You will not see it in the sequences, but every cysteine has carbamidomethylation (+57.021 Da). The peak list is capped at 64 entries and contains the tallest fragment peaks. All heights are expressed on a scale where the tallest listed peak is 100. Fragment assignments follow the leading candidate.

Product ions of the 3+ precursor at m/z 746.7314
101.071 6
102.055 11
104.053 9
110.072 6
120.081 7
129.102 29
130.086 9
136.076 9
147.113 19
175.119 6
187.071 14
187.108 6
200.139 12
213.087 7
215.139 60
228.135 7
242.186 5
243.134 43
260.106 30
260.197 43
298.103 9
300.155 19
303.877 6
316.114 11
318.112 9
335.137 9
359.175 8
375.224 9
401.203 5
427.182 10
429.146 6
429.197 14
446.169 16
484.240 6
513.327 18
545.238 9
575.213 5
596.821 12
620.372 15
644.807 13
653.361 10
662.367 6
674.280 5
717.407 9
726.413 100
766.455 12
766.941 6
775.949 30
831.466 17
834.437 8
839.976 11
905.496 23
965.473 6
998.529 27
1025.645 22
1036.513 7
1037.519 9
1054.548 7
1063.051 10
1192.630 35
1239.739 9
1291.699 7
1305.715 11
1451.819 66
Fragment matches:
| m/z | ion |
|---|---|
| 147.113 | y1 |
| 260.197 | y2 |
| 375.224 | y3 |
| 1025.645 | y9 |
| 513.327 | y9++ |
| 1239.739 | y11 |
| 620.372 | y11++ |
| 1451.819 | y13 |
| 726.413 | y13++ |
| 775.949 | y14++ |
| 839.976 | y15++ |
| 905.496 | y16++ |
| 998.529 | y18++ |
| 1063.051 | y19++ |
| 243.134 | b2 |
| 300.155 | b3 |
| 429.197 | b4 |
| 129.102 | y1-H2O |
| 130.086 | y1-NH3 |
| 242.186 | y2-H2O |
| 717.407 | y13-H2O++ |
| 766.941 | y14-H2O++ |
| 831.466 | y15-NH3++ |
| 215.139 | a2 |
| 401.203 | a4 |
| 187.071 | EG internal |
| 200.139 | QV-CO internal |
| 213.087 | PD internal |
| 228.135 | QV internal |
| 260.106 | MQ internal |
| 298.103 | EGE-H2O internal |
| 316.114 | EGE internal |
| 318.112 | GEM internal |
| 359.175 | MQV internal |
| 427.182 | PDVD internal |
| 446.169 | GEMQ internal |
| 101.071 | immonium Q |
| 102.055 | immonium E |
| 104.053 | immonium M |
Leading candidate: IEGEMQVPDVDIRGPKVDIK
Match probability: 0.99
Next best: nothing close
Mods: none
Error: -0.1 ppm
Explained intensity: 78%
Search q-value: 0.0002
Measured neutral mass: 2237.172 Da
Stretches of unproven order: P8-D9, V10-D11, I12-V17

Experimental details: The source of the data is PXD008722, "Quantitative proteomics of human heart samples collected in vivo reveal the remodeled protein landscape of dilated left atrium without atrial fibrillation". Species: Homo sapiens. Sample details: material: right atrium biopsy; clinical group: mitral valve regurgitation; fraction: 1. Digestion: trypsin. The measurements used Q Exactive as the mass spectrometer and HCD for fragmentation.